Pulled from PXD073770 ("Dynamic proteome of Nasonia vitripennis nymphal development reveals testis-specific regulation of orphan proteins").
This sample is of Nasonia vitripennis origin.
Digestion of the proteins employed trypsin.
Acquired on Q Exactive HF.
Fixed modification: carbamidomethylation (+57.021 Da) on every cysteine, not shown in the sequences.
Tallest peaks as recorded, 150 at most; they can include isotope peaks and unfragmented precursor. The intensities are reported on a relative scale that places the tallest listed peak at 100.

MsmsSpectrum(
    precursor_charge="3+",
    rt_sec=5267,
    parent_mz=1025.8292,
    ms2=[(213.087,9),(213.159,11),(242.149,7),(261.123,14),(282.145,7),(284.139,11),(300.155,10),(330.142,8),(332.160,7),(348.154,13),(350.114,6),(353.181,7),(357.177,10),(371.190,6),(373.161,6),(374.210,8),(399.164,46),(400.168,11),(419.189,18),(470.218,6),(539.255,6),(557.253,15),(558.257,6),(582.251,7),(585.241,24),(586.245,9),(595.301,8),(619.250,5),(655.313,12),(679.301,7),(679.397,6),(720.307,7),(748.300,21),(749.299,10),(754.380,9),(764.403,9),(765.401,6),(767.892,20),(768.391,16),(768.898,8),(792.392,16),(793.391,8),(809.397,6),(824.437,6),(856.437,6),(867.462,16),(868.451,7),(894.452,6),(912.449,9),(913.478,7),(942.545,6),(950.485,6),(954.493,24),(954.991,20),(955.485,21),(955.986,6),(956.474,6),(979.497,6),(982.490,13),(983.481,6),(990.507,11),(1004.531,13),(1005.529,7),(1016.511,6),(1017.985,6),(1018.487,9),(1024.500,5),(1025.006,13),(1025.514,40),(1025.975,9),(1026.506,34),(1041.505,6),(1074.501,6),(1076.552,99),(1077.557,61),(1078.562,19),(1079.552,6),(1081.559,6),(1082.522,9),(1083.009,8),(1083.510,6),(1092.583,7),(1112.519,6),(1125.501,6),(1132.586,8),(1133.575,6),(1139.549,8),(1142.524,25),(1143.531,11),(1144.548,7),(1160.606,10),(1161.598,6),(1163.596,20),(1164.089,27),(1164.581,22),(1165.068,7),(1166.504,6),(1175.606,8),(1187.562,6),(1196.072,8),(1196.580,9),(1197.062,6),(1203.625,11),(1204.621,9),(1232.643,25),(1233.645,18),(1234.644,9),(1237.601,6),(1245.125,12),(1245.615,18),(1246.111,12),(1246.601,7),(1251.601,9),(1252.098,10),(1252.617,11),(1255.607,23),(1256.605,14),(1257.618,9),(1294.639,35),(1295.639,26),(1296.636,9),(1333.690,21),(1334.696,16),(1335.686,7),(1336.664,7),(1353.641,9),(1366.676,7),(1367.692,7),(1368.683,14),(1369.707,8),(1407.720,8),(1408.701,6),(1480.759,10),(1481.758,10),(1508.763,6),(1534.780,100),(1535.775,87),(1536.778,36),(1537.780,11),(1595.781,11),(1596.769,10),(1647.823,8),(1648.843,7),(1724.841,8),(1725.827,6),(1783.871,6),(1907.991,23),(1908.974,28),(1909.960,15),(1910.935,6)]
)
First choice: EGIAWQNIEYFNNQIICDLVEQNHK
Posterior probability: 99%
Modified residues: only the fixed ones
Chemical formula: C136H203N37O43S
Monoisotopic mass: 3074.4556 Da
Precursor error: +3.3 ppm
Matched intensity: 14%
From protein: Myosin-IA (100122677, A0A7M7QSM4)
Position in protein: 425-449
Organism: Nasonia vitripennis
Labelled peaks: [(282.145, "b3-18"), (300.155, "b3"), (353.181, "b4-18"), (371.190, "b4"), (539.255, "b5-18"), (655.313, "y5"), (754.380, "y6"), (867.462, "y7"), (894.452, "b8-18"), (912.449, "b8"), (982.490, "y8"), (1017.985, "y16^2+"), (1018.487, "y16^2+ iso1"), (1041.505, "b9"), (1125.501, "y9-17"), (1142.524, "y9"), (1143.531, "y9 iso1"), (1187.562, "y19-17^2+"), (1196.072, "y19^2+"), (1196.580, "y19^2+ iso1"), (1237.601, "y10-18"), (1251.601, "y20-17^2+"), (1252.098, "y20-17^2+ iso1"), (1255.607, "y10"), (1256.605, "y10 iso1"), (1257.618, "y10 iso2"), (1368.683, "y11"), (1724.841, "y14")]
Further peaks fit a co-eluting peptide: VILQDFTGVPAVVDFAAMR, charge 2, m/z 1025.05; its peaks: b2 213.159, y5 595.301, y7 809.397, y9 979.497, y10 1076.552, y12 1232.643, y13 1333.690, y14 1480.759, y15 1595.781